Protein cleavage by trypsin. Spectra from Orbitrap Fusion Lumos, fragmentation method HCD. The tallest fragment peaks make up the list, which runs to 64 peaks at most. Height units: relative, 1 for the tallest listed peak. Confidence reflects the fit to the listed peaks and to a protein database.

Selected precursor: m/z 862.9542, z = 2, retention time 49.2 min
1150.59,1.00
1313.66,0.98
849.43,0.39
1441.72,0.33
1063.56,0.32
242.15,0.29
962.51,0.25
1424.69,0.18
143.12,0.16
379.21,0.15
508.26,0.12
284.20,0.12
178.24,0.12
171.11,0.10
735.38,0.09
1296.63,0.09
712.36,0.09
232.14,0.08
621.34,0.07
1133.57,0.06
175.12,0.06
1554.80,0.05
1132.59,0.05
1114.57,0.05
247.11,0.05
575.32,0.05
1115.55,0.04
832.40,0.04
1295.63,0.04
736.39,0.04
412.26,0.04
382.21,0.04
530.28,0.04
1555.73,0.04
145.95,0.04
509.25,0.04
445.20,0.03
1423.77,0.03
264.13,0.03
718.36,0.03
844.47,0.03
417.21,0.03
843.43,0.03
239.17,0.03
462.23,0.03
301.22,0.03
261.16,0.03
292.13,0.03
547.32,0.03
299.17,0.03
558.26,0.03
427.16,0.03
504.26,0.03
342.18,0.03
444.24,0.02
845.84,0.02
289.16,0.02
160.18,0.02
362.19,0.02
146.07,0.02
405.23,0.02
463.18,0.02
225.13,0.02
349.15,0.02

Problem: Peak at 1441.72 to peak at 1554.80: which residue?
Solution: Delta = 113.08; match: leucine or isoleucine (L/I) (residue mass 113.08).

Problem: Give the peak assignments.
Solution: 175.12: y(1) +R, 232.14: y(2) +G, 379.21: y(3) +F, 508.26: y(4) +E, 621.34: y(5) +L, 735.38: y(6) +N, 849.43: y(7) +N, 962.51: y(8) +I, 1063.56: y(9) +T, 1150.59: y(10) +S, 1313.66: y(11) +Y, 1441.72: y(12) +Q, 1554.80: y(13) +I, 171.11: b(2) +GI, 284.20: b(3) +I, 412.26: b(4) +Q, 575.32: b(5) +Y, 362.19: y(3)-NH3, 718.36: y(6)-NH3, 832.40: y(7)-NH3, 1132.59: y(10)-H2O, 1133.57: y(10)-NH3, 1295.63: y(11)-H2O, 1296.63: y(11)-NH3, 1424.69: y(12)-NH3, 712.36: y(12)-H2O 2+, 143.12: a(2), 242.15: int(IQ), 264.13: int(QY-CO), 292.13: int(QY), 342.18: int(INN)

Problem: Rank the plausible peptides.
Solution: GIIQYSTINNLEFGR, probability 0.99

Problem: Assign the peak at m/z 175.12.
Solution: Ion y(1) is the peak at m/z 175.12: the last residue (R), charge 1+.

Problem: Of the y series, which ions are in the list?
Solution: y1, y2, y3, y4, y5, y6, y7, y8, y9, y10, y11, y12 and y13.